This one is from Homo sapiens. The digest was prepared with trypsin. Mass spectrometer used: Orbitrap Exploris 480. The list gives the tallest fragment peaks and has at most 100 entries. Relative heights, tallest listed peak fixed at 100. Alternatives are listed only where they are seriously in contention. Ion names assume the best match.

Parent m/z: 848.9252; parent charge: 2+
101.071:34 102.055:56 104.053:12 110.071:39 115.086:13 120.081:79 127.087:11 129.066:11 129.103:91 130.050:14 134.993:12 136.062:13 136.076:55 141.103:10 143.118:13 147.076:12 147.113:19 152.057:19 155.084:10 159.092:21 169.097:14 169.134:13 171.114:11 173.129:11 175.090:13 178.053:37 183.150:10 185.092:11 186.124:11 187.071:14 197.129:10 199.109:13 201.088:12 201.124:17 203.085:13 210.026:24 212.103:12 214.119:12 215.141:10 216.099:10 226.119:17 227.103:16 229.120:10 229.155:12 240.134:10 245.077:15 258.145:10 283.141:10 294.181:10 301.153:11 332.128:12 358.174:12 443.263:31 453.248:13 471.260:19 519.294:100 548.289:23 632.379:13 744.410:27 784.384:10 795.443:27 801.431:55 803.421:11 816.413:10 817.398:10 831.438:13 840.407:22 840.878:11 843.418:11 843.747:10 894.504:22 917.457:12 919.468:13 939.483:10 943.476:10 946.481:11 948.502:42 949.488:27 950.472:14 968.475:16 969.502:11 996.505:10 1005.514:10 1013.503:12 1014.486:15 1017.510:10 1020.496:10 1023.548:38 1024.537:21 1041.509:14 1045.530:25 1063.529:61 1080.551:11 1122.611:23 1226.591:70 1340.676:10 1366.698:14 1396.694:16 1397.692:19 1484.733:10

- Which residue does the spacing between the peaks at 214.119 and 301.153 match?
  The peaks are 87.034 apart, matching serine (S) with residue mass 87.032.

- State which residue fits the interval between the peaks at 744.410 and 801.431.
  For a gap of 57.021, the match is glycine (G), with residue mass 57.021.

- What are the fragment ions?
  147.113 → y1
548.289 → y5
744.410 → y7
801.431 → y8
948.502 → y9
1063.529 → y10
1226.591 → y11
1396.694 → y13
214.119 → b3
301.153 → b4
358.174 → b5
471.260 → b6
129.103 → y1-H2O
283.141 → b4-H2O
453.248 → b6-H2O
186.124 → a3
443.263 → a6
840.407 → precursor-NH3^2+
240.134 → internal-SGL-H2O
258.145 → internal-SGL
120.081 → imm F
136.076 → imm Y
1397.692 → y13 M+1

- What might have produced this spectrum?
  GGVSGLYDFGPVGC[Carbamidomethyl]ALK
Assignment confidence: 0.99